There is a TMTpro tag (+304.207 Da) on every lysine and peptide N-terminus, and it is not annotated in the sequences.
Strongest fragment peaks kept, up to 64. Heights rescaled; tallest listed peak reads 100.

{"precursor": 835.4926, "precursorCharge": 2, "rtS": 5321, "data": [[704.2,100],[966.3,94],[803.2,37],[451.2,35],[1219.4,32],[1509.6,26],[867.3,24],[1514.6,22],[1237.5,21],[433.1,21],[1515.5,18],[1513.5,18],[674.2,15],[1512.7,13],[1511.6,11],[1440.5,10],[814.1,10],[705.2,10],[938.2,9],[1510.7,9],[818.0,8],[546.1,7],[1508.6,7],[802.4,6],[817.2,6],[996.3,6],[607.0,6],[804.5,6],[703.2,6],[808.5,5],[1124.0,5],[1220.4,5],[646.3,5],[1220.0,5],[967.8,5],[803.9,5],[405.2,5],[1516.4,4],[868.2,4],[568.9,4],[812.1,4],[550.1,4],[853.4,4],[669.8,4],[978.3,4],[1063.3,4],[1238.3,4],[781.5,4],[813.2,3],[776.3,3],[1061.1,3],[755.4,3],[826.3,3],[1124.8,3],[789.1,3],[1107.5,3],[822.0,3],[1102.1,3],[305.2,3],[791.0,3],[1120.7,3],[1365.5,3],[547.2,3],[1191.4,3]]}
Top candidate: QLQEYPGVK
P(correct): 99%
Modifications: only the fixed ones; Error: +0.6 ppm; Intensity explained: 62%; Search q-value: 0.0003; Residues the ladder does not order: none
Assigned peaks: 451.2 [y1]; 550.1 [y2]; 607.0 [y3]; 704.2 [y4]; 867.3 [y5]; 996.3 [y6]; 1237.5 [y8]; 433.1 [b1]; 546.1 [b2]; 674.2 [b3]; 803.2 [b4]; 966.3 [b5]; 1063.3 [b6]; 1219.4 [b8]; 978.3 [y6-H2O]; 405.2 [a1]; 646.3 [a3]; 938.2 [a5]; 826.3 [parent-H2O 2+]; 547.2 [b2 M+1]; 705.2 [y4 M+1]; 868.2 [y5 M+1]; 1238.3 [y8 M+1]

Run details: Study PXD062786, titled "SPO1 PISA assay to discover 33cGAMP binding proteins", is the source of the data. Sample: Bacillus phage SPO1. Proteolysis was carried out with trypsin. Instrument: Orbitrap Eclipse (fragmentation by CID). Fragments were measured at unit resolution, so match them within 0.5 m/z.